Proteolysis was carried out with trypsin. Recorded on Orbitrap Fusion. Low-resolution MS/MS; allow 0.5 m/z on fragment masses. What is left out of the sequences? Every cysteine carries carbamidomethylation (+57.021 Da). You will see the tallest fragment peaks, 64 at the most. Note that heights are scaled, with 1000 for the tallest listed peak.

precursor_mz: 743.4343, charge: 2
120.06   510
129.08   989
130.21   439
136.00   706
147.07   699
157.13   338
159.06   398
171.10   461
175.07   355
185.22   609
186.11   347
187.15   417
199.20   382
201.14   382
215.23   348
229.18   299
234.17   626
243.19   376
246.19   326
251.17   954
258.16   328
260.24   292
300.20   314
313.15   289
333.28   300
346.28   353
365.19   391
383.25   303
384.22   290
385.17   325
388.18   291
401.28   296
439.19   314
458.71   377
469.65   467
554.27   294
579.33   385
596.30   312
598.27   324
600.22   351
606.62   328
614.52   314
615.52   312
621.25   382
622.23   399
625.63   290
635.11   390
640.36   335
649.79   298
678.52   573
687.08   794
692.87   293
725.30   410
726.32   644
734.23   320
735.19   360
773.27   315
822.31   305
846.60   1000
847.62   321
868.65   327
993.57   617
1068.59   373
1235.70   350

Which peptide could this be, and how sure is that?
IHNKFPAVLYGVK
Match confidence: very strong

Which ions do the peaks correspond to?
147.07	y(1)
246.19	y(2)
579.33	y(5)
678.52	y(6)
846.60	y(8)
993.57	y(9)
1235.70	y(11)
687.08	y(12)(2+)
251.17	b(2)
365.19	b(3)
640.36	b(5)
129.08	y(1)-H2O
229.18	y(2)-NH3
734.23	parent-H2O(2+)
120.06	imm(F)
136.00	imm(Y)
847.62	y(8) 13C

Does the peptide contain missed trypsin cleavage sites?
The enzyme failed to cut after K4, giving a count of 1.

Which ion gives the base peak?
m/z 846.60 represents y(8), namely the last 8 residues (PAVLYGVK), charge 1+.

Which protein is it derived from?
Large ribosomal subunit protein bL25 (rplY, P57238), residues 22 to 34.